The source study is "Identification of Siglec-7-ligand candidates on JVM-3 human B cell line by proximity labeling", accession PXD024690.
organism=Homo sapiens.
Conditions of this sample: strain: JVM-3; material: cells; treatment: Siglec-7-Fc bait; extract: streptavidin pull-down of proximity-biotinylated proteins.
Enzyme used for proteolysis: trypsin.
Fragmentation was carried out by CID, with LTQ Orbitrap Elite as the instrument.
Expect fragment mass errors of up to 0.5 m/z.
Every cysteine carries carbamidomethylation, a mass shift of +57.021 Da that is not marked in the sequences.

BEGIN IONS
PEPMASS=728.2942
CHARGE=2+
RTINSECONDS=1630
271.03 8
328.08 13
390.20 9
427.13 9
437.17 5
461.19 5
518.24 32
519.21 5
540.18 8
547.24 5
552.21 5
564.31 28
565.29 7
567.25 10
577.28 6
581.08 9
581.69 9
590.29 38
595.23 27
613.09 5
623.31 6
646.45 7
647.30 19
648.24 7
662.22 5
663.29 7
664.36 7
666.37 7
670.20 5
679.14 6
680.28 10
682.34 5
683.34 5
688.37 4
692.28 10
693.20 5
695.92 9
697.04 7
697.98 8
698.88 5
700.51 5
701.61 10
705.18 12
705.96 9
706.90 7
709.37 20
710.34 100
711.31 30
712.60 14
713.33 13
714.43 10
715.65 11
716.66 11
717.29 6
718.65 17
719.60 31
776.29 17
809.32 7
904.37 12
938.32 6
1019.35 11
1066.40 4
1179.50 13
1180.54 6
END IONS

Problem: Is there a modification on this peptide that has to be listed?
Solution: Nope.

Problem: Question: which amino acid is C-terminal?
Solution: R, arginine.

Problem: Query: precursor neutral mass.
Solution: 1454.574 Da, from (m/z − 1.00728) × 2.

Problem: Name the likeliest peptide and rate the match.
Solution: FECDQEEGANTR (99%)

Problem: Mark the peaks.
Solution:
- 590.29: y10 2+
- 518.24: y5
- 719.60: parent-H2O 2+
- 647.30: y6
- 776.29: y7
- 1179.50: y10
- 904.37: y8
- 1019.35: y9
- 680.28: b5
- 390.20: y3
- 809.32: b6
- 663.29: b5-NH3
- 648.24: y6 isotope
- 938.32: b7
- 552.21: b4
- 662.22: b5-H2O
- 461.19: y4
- 437.17: b3
- 519.21: y5 isotope
- 1066.40: b9

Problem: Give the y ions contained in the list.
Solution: y3, y4, y5, y6, y7, y8, y9 and y10.